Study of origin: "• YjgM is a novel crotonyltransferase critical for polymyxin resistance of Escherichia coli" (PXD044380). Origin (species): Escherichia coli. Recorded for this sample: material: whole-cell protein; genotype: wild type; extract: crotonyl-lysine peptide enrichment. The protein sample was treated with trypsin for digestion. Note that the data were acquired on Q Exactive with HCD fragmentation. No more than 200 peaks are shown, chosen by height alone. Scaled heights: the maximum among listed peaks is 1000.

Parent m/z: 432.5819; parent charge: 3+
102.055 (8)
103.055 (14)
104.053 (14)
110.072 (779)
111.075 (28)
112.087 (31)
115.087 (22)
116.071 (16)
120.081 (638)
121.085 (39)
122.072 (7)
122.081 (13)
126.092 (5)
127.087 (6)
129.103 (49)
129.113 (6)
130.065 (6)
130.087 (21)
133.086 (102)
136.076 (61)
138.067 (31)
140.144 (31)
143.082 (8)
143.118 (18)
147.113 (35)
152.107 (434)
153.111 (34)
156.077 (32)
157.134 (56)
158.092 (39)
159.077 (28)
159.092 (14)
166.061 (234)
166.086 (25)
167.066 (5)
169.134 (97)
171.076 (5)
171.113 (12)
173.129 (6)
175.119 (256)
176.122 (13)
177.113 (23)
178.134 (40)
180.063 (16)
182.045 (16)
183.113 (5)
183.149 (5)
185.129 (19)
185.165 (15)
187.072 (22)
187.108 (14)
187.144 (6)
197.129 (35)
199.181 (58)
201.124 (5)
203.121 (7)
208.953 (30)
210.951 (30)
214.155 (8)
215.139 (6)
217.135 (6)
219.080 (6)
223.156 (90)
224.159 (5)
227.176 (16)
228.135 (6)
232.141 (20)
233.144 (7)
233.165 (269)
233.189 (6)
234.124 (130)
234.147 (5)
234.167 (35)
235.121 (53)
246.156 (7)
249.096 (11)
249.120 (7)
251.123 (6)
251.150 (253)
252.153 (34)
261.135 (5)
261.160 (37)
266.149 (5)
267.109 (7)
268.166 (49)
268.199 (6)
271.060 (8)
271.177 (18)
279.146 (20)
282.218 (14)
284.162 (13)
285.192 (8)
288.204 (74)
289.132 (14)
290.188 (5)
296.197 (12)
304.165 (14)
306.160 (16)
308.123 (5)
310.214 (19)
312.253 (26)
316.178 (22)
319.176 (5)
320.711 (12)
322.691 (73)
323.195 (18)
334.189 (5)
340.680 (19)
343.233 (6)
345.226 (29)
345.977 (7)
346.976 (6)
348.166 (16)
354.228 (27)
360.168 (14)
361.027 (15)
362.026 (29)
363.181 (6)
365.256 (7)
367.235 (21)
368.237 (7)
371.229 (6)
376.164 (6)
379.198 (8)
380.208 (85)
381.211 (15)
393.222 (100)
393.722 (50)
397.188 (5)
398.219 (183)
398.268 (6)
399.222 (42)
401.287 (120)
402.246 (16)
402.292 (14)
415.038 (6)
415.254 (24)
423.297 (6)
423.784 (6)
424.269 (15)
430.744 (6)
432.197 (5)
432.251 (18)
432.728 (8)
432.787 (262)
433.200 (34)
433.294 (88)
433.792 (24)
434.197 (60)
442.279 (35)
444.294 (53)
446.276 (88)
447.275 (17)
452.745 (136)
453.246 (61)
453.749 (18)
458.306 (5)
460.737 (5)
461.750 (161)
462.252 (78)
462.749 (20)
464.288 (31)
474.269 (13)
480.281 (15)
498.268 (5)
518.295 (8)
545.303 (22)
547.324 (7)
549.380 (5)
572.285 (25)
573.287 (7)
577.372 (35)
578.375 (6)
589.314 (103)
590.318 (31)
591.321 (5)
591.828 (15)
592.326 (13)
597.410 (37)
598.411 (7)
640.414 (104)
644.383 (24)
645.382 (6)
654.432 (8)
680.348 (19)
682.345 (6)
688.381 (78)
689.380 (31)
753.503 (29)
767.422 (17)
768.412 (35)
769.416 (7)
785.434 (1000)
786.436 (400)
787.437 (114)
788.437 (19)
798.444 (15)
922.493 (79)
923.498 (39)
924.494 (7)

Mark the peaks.
| m/z | ion |
|---|---|
| 175.119 | y1 +R |
| 306.160 | y2 +M |
| 589.314 | y4 +K(+68.03)S |
| 688.381 | y5 +V |
| 785.434 | y6 +P |
| 393.222 | y6 2+ |
| 922.493 | y7 +H |
| 461.750 | y7 2+ |
| 518.295 | y8 2+ +I |
| 591.828 | y9 2+ +F |
| 261.160 | b2 +LF |
| 158.092 | y1-NH3 |
| 289.132 | y2-NH3 |
| 376.164 | y3-NH3 |
| 572.285 | y4-NH3 |
| 767.422 | y6-H2O |
| 768.412 | y6-NH3 |
| 452.745 | y7-H2O 2+ |
| 233.165 | a2 |
| 169.134 | int. PV-CO |
| 197.129 | int. PV |
| 219.080 | int. SM |
| 223.156 | int. IH-CO |
| 235.121 | int. HP |
| 251.150 | int. IH |
| 266.149 | int. K(+68.03)S-H2O |
| 284.162 | int. K(+68.03)S |
| 296.197 | int. VK(+68.03) |
| 334.189 | int. HPV |
| 398.219 | int. FIH |
| 447.275 | int. IHPV |
| 480.281 | int. PVK(+68.03)S |
| 104.053 | immonium M |
| 110.072 | immonium H |
| 112.087 | immonium R-NH3 |
| 120.081 | immonium F |
| 129.113 | immonium R |
| 111.075 | immonium H 13C |
| 121.085 | immonium F 13C |
| 176.122 | y1 13C |
| 224.159 | int. IH-CO 13C |
| 252.153 | int. IH 13C |
| 393.722 | y6 2+ 13C |
| 399.222 | int. FIH 13C |
| 453.246 | y7-H2O 2+ 13C |
| 453.749 | y7-H2O 2+ 13C2 |
| 462.252 | y7 2+ 13C |
| 462.749 | y7 2+ 13C2 |
| 573.287 | y4-NH3 13C |
| 590.318 | y4 13C |
| 591.321 | y4 13C2 |
| 592.326 | y9 2+ 13C |
| 689.380 | y5 13C |
| 769.416 | y6-NH3 13C |
| 786.436 | y6 13C |
| 787.437 | y6 13C2 |
| 788.437 | y6 13C3 |
| 923.498 | y7 13C |
| 924.494 | y7 13C2 |

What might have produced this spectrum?
LFIHPVK(+68.03)SMR (firm)

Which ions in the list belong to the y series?
y1, y2, y4, y5, y6, y7, y8 and y9.